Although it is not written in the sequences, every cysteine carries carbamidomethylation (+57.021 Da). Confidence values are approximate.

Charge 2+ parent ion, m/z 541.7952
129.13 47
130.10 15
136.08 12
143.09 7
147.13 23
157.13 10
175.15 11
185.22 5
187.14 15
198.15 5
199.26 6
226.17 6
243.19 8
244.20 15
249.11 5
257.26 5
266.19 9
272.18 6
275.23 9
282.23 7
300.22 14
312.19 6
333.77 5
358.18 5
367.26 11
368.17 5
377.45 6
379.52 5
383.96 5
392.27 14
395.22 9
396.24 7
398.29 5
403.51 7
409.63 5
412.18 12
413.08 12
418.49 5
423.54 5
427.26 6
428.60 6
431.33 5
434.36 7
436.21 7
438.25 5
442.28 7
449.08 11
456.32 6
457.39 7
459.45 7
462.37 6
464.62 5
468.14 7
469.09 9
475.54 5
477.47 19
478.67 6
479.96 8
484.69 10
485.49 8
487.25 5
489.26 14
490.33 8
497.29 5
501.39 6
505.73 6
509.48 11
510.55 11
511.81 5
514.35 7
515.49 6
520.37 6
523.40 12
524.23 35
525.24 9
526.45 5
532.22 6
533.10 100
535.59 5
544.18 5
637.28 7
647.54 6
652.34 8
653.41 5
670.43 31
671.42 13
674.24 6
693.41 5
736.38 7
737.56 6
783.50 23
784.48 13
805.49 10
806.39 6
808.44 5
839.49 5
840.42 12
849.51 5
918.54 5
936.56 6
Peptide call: EGLIEEHKK
Estimated probability: 99%
Modified residues: none; Molecular formula: C47H79N13O16; Explained intensity: 46%; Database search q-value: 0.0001; Protein: Multifunctional fusion protein (A0A913YAU2)
Assigned peaks: prec-H2O^2+ at 533.10 | y1-H2O at 129.13 | b5-H2O at 524.23 | y5 at 670.43 | y6 at 783.50 | y1 at 147.13 | y8^2+ at 477.47 | b2 at 187.14 | b3 at 300.22 | y6^2+ at 392.27 | b6 at 671.42 | y6 iso1 at 784.48 | y3 at 412.18 | y4-H2O at 523.40 | y7^2+ at 449.08 | b5-H2O iso1 at 525.24 | b4-H2O or y3-NH3 at 395.22 | y2 at 275.23 | a5 at 514.35 | b3-H2O at 282.23 | a3 at 272.18 | b7 at 808.44 | b8-H2O at 918.54 | y2-H2O at 257.26

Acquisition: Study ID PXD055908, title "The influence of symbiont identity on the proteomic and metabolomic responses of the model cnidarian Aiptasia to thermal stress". The sample is from Exaiptasia diaphana. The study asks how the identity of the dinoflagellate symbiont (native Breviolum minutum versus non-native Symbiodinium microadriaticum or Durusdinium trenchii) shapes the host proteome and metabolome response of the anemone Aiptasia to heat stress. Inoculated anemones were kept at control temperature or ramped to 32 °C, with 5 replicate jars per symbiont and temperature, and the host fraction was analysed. Experimental condition: material: host tissue fraction (symbionts removed). Protease for the digest: trypsin. Peptides were fragmented with HCD and the spectra were recorded on Orbitrap Fusion Lumos. Fragments were measured at unit resolution, so match them within 0.5 m/z.